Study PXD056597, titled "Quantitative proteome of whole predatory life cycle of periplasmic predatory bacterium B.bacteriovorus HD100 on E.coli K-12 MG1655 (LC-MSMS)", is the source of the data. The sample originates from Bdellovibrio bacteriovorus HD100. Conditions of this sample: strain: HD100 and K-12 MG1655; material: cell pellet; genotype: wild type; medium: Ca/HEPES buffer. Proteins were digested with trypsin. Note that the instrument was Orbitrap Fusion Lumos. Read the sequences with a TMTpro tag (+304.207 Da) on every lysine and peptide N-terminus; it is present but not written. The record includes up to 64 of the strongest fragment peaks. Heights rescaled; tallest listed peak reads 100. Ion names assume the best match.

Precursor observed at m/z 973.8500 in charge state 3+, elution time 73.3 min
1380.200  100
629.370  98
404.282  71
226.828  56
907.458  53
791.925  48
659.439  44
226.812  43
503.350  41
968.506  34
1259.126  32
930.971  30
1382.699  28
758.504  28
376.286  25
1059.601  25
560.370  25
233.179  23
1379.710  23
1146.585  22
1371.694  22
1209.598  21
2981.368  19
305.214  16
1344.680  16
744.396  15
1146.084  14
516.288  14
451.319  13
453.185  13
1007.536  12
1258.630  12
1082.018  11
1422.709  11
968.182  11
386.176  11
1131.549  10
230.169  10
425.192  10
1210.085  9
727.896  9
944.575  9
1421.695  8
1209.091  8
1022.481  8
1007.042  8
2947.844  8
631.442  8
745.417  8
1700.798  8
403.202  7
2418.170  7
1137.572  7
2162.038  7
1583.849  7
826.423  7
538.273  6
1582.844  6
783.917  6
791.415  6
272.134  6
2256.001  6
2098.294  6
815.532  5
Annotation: {"y3 +NNR": 403.202, "y4 +L": 516.288, "y5 +L": 629.370, "y6 +D": 744.396, "y7 +Y": 907.458, "y8 +D": 1022.481, "y9^2 +K": 727.896, "y10 +Q": 1582.844, "y10^2": 791.925, "y12^2 +YD": 930.971, "y15 +GED": 2162.038, "y18^2 +GVV": 1209.091, "y19^2 +V": 1258.630, "b1 +V": 404.282, "b2 +V": 503.350, "b3 +G": 560.370, "b4 +V": 659.439, "b5 +V": 758.504, "b6 +G": 815.532, "b7 +E": 944.575, "b8 +D": 1059.601, "b13^2": 1007.042, "b15^2 +YD": 1146.084, "y2-17": 272.134, "y3-17": 386.176, "b15-17^2": 1137.572, "a1": 376.286, "a4": 631.442, "internal DQKD": 791.415, "internal KDYD": 826.423, "tag ion": 305.214, "b13^2 iso1": 1007.536, "b15^2 iso1": 1146.585, "y18^2 iso1": 1209.598, "y19^2 iso1": 1259.126, "y10 iso1": 1583.849}
Leading candidate: VVGVVGEDYDQKDYDLLNNR
Posterior probability: 0.99
Next best: -
Modified residues: only the fixed ones
Formula: C116[13C]14H205N29[15N]4O42
Calculated mass: 2918.5271 Da
Mass error: +0.4 ppm
Bonds covered: 16 of 19
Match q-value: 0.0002
Protein match: Carbohydrate kinase, PfkB family (pfkB, Q6MPV6)
Position in protein: 45-64
Neutral mass: 2918.528 Da
Order not shown by the fragments: Y9-D10, N18-R20